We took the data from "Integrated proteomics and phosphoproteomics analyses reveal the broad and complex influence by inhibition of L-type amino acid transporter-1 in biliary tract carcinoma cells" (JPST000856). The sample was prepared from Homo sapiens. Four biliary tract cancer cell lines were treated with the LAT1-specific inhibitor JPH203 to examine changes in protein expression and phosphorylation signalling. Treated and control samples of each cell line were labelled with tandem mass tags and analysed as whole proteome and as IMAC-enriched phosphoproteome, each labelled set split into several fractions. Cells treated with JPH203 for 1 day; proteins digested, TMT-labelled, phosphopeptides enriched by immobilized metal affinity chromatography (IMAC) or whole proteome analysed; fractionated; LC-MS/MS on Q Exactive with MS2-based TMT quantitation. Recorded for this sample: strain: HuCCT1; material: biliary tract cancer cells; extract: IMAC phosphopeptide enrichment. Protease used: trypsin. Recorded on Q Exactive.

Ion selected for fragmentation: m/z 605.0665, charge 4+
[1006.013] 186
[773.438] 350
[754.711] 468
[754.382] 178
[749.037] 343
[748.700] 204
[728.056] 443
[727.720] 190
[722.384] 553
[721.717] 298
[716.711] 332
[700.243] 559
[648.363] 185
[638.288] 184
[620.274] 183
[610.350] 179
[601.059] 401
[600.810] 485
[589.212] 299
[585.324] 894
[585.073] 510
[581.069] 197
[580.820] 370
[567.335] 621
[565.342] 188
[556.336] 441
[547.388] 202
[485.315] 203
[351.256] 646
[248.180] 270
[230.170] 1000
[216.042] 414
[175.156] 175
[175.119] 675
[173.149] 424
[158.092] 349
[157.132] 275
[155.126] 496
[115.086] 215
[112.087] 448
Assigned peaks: 230.170 is intact tag | 175.119 is y1 | 567.335 is b8^3 | 700.243 is y5-H2O | 600.810 is parent-NH3^4 | 112.087 is immonium R-NH3 | 216.042 is immonium Y(ph) | 601.059 is parent-NH3^4 iso1 | 158.092 is y1-NH3 | 589.212 is y4 | 485.315 is b4^2 | 648.363 is b10^3 | 610.350 is b9^3
Putative peptide: (tmt)-K(tmt)RPEEEK(tmt)DENY(ph)GR
Confidence: fairly high
Modifications: a TMT 6/10/11-plex tag on the N-terminus, a TMT 6/10/11-plex tag on K1, a TMT 6/10/11-plex tag on K7 and phosphorylation on Y11
Molecular formula: C92[13C]12H169N25[15N]3O35P
Calculated mass: 2416.2356 Da
Bond coverage: 5 of 12
Taxon: Homo sapiens
Precursor neutral mass: 2416.237 Da
Stretches of unproven order: K1-E4, E5-D8, Y11-G12